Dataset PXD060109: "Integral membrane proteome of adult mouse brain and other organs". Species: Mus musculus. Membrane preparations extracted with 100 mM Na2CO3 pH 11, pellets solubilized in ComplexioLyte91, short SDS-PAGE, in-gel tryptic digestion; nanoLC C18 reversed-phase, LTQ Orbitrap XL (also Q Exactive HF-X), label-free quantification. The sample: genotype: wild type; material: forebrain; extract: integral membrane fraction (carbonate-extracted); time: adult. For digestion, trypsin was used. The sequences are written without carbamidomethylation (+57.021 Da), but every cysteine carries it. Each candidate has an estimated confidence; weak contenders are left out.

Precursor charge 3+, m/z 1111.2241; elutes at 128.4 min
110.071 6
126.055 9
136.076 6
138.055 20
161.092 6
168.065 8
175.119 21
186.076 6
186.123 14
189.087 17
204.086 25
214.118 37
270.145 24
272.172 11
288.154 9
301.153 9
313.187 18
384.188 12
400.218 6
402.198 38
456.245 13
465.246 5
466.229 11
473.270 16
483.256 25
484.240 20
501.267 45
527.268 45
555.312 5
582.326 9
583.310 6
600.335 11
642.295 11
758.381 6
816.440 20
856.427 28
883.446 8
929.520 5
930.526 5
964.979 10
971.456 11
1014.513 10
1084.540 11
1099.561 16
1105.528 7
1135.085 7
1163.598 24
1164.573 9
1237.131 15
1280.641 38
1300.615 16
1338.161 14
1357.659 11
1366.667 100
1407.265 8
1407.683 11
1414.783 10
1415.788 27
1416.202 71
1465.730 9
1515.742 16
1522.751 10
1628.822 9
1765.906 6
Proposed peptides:
- TSVNVVGDSFGAGIVYHLSKSELDTIDSQHR - firm, 99%
Chemical formula: C144H227N41O50
Monoisotopic mass: 3330.6480 Da
Precursor mass error: +0.7 ppm
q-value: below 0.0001
Precursor neutral mass: 3330.650 Da
Explained peaks: imm. H = 110.071, imm. Y = 136.076, a2 = 161.092, y1 = 175.119, internal VN-CO = 186.123, b2 = 189.087, internal VN = 214.118, b3-H2O = 270.145, b3 = 288.154, internal SVN = 301.153, internal VNV = 313.187, b4-H2O = 384.188, internal SVNV = 400.218, b4 = 402.198, a5 = 473.270, b5-H2O = 483.256, b5-NH3 = 484.240, b5 = 501.267, y4 = 527.268, b6-H2O = 582.326, b6-NH3 = 583.310, b6 = 600.335, y5 = 642.295, y13++ = 758.381, y7 = 856.427, y15++ = 883.446, y16++ = 964.979, y8 = 971.456, y17++ = 1014.513, y9 = 1084.540, y19++ = 1099.561, y20++ = 1135.085, y21++ = 1163.598, y22++ = 1237.131, y23++ = 1280.641, y11 = 1300.615, y24++ = 1338.161, y25-H2O++ = 1357.659, y25++ = 1366.667, y26-NH3++ = 1407.683, y26++ = 1416.202, y27++ = 1465.730, y13 = 1515.742, y28++ = 1522.751, y14 = 1628.822